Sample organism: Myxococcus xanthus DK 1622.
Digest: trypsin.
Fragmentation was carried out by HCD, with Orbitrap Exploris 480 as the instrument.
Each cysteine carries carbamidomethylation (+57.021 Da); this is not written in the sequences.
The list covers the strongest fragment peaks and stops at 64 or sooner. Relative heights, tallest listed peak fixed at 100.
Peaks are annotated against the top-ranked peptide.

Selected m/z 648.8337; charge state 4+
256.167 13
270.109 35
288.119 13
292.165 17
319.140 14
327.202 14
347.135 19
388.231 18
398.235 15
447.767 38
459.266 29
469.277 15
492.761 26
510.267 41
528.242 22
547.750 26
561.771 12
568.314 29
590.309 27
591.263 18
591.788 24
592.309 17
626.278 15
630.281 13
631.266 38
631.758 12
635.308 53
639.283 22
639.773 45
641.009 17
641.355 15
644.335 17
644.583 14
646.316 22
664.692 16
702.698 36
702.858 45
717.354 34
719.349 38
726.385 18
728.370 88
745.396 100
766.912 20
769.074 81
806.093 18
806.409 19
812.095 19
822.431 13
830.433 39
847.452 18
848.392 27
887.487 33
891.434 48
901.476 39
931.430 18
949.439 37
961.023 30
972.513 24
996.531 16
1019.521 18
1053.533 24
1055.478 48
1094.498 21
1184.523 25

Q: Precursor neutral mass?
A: Evaluating 4 × (m/z − 1.00728) gives 2591.306 Da.

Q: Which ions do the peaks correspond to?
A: 847.452 -> y7, 492.761 -> y8^2 +H, 702.858 -> y12^2, 766.912 -> y13^2 +K, 887.487 -> y15^2 +IQ, 961.023 -> y16^2 +F, 641.009 -> y16^3, 996.531 -> y17^2 +A, 664.692 -> y17^3, 702.698 -> y18^3 +N, 726.385 -> y19^3 +A, 745.396 -> y20^3 +G, 769.074 -> y21^3 +A, 812.095 -> y22^3 +E, 288.119 -> b3 +GTE, 830.433 -> y7-17, 822.431 -> y14-17^2, 270.109 -> b3-18, 644.335 -> parent-18^4, 644.583 -> parent-17^4

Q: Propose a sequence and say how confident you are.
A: GTEAGANAFIQKPVSHHELTETVR - 99%

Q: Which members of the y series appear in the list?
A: y7, y8, y12, y13, y15, y16, y17, y18, y19, y20, y21 and y22.